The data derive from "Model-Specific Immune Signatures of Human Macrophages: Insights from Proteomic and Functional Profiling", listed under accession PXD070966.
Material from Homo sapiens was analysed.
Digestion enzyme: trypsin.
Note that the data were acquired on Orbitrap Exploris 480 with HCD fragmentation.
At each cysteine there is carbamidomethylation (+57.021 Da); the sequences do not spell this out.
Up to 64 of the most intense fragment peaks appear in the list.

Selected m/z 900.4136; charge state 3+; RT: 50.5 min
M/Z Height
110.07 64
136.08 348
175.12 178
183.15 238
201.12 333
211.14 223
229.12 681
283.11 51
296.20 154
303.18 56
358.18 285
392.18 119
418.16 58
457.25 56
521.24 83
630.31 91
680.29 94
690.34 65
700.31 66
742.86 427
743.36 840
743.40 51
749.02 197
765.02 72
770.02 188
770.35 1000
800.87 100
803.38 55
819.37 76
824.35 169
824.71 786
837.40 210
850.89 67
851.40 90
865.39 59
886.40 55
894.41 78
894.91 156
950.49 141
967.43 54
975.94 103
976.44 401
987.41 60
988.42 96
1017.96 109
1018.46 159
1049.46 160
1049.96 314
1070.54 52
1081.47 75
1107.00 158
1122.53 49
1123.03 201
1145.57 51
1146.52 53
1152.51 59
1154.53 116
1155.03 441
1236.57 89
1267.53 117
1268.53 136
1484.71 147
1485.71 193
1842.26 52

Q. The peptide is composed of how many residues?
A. A total of 22 residues.

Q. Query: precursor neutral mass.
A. With 1.00728 as the proton mass, (m/z − 1.00728) × 3 = 2698.219 Da.

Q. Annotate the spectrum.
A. y1 175.12, y2 303.18, y5 690.34, y6 837.40, y7 950.49, y12 1484.71, y12++ 742.86, y14++ 850.89, y15++ 894.41, y16++ 975.94, y17++ 1049.46, y19++ 1154.53, y19+++ 770.02, b2 229.12, b3 392.18, y16-NH3++ 967.43, y19-CH4SO++ 1122.53, a2 201.12, int. PIM[Oxidation] 358.18, int. YPIM[Oxidation] 521.24, imm H 110.07, imm Y 136.08, y14++ M+1 851.40, y15++ M+1 894.91, y17++ M+1 1049.96, y12 M+1 1485.71

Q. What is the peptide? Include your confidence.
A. VEYPIM[Oxidation]YSTDPENGHIFNCIQR
Confidence: 99%